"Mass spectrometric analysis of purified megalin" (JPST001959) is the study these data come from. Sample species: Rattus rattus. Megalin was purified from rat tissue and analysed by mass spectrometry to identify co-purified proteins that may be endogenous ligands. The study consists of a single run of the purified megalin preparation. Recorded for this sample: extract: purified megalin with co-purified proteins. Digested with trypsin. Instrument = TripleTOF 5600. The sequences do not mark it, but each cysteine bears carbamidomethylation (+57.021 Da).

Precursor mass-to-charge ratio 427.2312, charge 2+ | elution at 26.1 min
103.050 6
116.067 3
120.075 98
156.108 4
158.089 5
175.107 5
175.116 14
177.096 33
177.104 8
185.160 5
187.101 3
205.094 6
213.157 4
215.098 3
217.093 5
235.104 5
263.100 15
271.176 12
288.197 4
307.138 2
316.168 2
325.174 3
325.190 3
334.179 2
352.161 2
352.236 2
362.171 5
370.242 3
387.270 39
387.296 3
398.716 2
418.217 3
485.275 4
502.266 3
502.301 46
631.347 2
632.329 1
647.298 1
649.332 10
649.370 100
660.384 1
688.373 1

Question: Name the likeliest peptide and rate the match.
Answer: GFFDVLR
Match confidence: very strong

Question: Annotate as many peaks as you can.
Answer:
- y1-NH3, 158.09
- y1, 175.12
- a2, 177.10
- b2, 205.09
- internal VL, 213.16
- internal DV, 215.10
- internal FD-CO, 235.10
- internal FD, 263.10
- y2-NH3, 271.18
- y2, 288.20
- y5^2, 325.19
- b3, 352.16
- y3-NH3, 370.24
- y3, 387.27
- y6^2, 398.72
- p-H2O^2, 418.22
- y4-NH3, 485.28
- y4, 502.30
- y5-H2O, 631.35
- y5-NH3, 632.33
- y5, 649.37